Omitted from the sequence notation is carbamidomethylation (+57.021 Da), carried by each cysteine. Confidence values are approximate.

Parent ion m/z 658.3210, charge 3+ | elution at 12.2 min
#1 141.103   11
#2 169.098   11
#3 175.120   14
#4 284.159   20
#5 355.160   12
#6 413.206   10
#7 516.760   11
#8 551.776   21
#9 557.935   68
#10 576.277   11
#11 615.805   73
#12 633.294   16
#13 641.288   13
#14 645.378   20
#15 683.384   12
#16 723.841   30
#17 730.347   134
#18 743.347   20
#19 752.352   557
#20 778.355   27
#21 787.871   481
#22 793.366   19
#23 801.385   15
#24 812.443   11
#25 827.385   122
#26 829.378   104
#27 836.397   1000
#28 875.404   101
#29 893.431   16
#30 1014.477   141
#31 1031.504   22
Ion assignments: 175.120 is y1; 645.378 is y6; 1031.504 is y9; 551.776 is y10++; 615.805 is y12++; 723.841 is y14++; 752.352 is y15++; 787.871 is y16++; 836.397 is y17++; 557.935 is y17+++; 1014.477 is y9-NH3; 827.385 is y17-H2O++; 284.159 is b3-H2O; 141.103 is int(PA-CO); 169.098 is int(PA); 355.160 is int(PAGE)
Top hit: STLPAGESGAAPCEGVGTRR [90%]
Theoretical neutral mass: 1971.9432 Da
Precursor mass error: -1.0 ppm
Matched intensity: 83%
Backbone bonds with an ion: 9 of 19
Measured neutral mass: 1971.941 Da

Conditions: The study's record names Toxoplasma gondii RH and Toxoplasma gondii PRU. Protease: trypsin.